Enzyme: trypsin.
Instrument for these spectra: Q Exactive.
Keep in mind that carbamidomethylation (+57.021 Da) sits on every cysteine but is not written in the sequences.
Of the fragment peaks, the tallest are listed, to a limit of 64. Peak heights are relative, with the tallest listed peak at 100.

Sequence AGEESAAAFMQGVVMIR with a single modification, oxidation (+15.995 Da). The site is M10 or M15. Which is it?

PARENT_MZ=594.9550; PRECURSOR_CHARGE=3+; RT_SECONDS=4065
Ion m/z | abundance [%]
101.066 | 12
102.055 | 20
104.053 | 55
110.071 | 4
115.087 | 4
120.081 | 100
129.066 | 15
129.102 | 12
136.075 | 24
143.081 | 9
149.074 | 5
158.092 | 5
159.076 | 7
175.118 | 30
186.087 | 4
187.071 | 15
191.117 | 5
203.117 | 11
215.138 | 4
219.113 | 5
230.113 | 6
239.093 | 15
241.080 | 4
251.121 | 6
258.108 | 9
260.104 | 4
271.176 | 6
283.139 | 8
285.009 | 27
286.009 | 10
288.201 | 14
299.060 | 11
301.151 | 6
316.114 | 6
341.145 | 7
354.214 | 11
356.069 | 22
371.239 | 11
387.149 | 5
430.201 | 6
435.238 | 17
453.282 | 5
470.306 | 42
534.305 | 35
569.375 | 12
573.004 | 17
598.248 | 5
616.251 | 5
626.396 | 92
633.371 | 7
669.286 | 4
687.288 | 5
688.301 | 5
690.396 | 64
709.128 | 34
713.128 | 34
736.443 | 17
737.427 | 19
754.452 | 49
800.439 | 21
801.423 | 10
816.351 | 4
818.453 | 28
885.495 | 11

Agreement with y4 at 534.305, y6 at 690.396 and y7 at 818.453 is found for M15 but not for M10. The position is M15, as in AGEESAAAFMQGVVM[+15.9949]IR.

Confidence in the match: confident
Interpreted peaks:
175.118: y1
288.201: y2
435.238: y3
534.305: y4
633.371: y5
690.396: y6
818.453: y7
129.066: b2
258.108: b3
387.149: b4
616.251: b7
687.288: b8
158.092: y1-NH3
271.176: y2-NH3
371.239: y3-CH4SO
470.306: y4-CH4SO
569.375: y5-CH4SO
626.396: y6-CH4SO
754.452: y7-CH4SO
801.423: y7-NH3
885.495: y8-CH4SO
598.248: b7-H2O
669.286: b8-H2O
816.351: b9-H2O
230.113: a3
301.151: SAAA internal
316.114: GEE internal
102.055: imm E
104.053: imm M
120.081: imm F